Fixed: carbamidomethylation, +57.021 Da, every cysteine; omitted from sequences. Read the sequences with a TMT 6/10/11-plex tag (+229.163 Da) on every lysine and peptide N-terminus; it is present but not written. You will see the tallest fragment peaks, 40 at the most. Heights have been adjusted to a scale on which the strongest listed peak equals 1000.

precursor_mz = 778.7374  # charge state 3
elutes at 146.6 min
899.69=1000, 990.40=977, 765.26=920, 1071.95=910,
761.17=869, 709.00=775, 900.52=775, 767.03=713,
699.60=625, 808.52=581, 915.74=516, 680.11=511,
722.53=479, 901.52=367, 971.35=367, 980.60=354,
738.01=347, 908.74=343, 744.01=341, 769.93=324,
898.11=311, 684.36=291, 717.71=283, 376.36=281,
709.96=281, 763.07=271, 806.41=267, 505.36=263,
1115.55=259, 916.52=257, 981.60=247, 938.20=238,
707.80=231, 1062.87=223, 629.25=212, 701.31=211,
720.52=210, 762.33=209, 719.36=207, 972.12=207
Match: LLEVSEPLM(ox)TGISSLYYSS
Certainty: low
Precursor neutral mass: 2333.190 Da
Peak identities: 629.25 -> b9²⁺; 680.11 -> b10²⁺; 684.36 -> b4; 699.60 -> b11-H2O²⁺; 701.31 -> y6-H2O; 719.36 -> y6; 765.26 -> b12²⁺; 806.41 -> y7; 808.52 -> b13²⁺; 899.69 -> b15-H2O²⁺; 908.74 -> b15²⁺; 990.40 -> b16²⁺; 1071.95 -> b17²⁺; 1115.55 -> b18²⁺

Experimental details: The sample was prepared from Homo sapiens. The sample: fraction: 5. Protease: trypsin. Mass spectrometer: Orbitrap Fusion Lumos. Fragmentation method: CID. MS2 resolution: low (0.5 m/z tolerance).